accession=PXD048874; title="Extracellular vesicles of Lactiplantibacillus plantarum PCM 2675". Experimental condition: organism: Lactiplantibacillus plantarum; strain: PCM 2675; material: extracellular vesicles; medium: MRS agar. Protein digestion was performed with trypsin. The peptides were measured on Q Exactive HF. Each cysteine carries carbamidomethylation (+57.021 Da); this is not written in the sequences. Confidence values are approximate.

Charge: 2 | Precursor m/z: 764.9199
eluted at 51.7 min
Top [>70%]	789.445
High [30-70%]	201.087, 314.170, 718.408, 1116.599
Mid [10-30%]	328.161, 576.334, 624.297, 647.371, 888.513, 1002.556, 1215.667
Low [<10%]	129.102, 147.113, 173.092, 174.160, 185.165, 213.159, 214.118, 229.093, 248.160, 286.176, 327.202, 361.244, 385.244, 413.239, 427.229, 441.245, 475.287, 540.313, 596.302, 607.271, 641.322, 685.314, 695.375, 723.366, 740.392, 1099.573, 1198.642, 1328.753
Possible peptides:
* AELVNNVAAATNLTK (near certain, 99%)
Molecular formula: C65H113N19O23 | Theoretical neutral mass: 1527.8257 Da | Mass error: -0.3 ppm | Bond coverage: 13 of 14 | Neutral mass: 1527.825 Da | Stretches of unproven order: A1-E2
Annotated peaks:
  129.102 y1-H2O
  147.113 y1
  173.092 a2
  185.165 int. LV-CO
  201.087 b2
  213.159 int. LV
  214.118 int. VN
  229.093 int. NN
  248.160 y2
  286.176 a3
  314.170 b3
  327.202 int. LVN
  328.161 int. VNN
  361.244 y3
  385.244 a4
  413.239 b4
  427.229 int. VNNV
  441.245 int. LVNN
  475.287 y4
  576.334 y5
  624.297 b6-NH3
  641.322 b6
  647.371 y6
  718.408 y7
  723.366 b7-NH3
  740.392 b7
  789.445 y8
  888.513 y9
  1002.556 y10
  1099.573 y11-NH3
  1116.599 y11
  1198.642 y12-NH3
  1215.667 y12
  1328.753 y13